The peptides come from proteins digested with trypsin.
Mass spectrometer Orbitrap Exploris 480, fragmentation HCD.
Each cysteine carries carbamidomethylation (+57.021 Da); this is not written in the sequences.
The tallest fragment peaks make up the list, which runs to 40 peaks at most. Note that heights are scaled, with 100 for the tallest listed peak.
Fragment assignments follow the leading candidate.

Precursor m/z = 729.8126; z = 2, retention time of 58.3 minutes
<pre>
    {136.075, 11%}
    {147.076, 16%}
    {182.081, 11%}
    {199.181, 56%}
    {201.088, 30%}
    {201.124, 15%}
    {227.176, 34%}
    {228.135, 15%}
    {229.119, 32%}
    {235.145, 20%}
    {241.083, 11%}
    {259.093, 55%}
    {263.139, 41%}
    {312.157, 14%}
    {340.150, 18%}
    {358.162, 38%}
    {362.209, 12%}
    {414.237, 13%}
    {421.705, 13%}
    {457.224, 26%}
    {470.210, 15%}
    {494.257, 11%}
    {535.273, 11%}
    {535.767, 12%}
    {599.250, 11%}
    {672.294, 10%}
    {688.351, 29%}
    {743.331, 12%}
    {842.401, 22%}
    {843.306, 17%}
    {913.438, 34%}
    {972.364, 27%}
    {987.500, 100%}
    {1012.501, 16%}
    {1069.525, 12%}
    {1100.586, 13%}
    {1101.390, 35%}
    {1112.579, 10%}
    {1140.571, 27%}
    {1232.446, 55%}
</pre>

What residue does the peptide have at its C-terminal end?
Lysine, K.

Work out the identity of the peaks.
136.075  imm. Y
199.181  a2
227.176  b2
470.210  y3
599.250  y4
972.364  y7
1232.446  y9

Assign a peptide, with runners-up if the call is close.
#1 LLMEEDEECYK - near certain

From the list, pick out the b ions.
b2.

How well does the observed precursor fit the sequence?
Theoretical m/z = 729.8100, thus error = +3.6 ppm.

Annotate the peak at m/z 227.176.
The ion at m/z 227.176 is b2, corresponding to the first 2 residues (LL), charge 1+.